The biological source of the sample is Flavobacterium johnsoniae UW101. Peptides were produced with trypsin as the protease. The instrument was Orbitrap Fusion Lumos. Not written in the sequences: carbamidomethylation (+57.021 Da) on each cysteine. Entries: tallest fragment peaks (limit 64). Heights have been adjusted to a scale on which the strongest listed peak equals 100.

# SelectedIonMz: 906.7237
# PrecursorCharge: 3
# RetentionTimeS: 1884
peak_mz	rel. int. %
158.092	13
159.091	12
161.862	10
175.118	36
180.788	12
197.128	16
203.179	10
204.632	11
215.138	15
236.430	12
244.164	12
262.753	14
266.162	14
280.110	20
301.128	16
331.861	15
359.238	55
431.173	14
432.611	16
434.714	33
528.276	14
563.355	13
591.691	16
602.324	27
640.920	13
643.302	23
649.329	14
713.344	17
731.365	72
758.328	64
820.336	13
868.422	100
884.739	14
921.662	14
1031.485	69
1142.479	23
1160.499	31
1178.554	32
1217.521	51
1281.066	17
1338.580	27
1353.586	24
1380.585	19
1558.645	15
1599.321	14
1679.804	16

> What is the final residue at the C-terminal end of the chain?
Arginine, R.

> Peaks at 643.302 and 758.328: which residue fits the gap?
Subtraction gives 115.026, which matches the residue mass of aspartate (D) (115.027).

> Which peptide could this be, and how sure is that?
ELREN(deam)DVTSDGYCFYHEQDLAR
Conf.: 95%

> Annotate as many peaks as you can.
y1-NH3 158.092
y1 175.118
a2 215.138
YH internal 301.128
y3 359.238
N(deam)DVT internal 431.173
y7^2+ 434.714
b4 528.276
y5 602.324
b5 643.302
y6 731.365
b6 758.328
y7 868.422
y8 1031.485
b10-H2O 1142.479
b10 1160.499
y9 1178.554
b11 1217.521
y10 1338.580
b12 1380.585

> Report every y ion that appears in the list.
y1, y3, y5, y6, y7, y8, y9 and y10.

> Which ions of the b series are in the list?
b4, b5, b6, b10, b11 and b12.

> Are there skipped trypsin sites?
Missed cleavages: 1; C-terminal to R3.

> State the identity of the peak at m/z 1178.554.
Assignment for m/z 1178.554: y9, i.e. the last 9 residues (FYHEQDLAR), charge 1+.